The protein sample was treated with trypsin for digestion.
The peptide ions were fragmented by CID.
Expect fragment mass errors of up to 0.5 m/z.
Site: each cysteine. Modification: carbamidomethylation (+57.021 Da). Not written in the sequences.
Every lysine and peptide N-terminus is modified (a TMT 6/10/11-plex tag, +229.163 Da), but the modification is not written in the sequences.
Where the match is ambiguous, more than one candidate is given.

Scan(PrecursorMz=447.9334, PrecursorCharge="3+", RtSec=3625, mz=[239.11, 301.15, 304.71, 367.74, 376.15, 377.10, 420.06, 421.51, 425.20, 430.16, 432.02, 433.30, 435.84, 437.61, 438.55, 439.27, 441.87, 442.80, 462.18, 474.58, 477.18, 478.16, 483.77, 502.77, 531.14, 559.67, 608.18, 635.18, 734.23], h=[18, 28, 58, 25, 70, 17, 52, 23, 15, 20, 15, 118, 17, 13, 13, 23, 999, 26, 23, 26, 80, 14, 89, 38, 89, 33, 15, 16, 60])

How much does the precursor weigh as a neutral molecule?
It is 1340.778 Da, since (m/z − 1.00728) × 3 gives that value.

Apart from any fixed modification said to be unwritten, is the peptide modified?
The answer is no.

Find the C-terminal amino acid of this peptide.
Lysine (K).

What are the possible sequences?
- LYEVMTK, 0.90

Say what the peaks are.
304.71	y3++
367.74	b4++
376.15	y1
377.10	y1 iso1
433.30	b5++
441.87	precursor-H2O+++
474.58	b6-H2O++
477.18	y2
483.77	b6++
734.23	b4

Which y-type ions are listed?
y1, y2 and y3.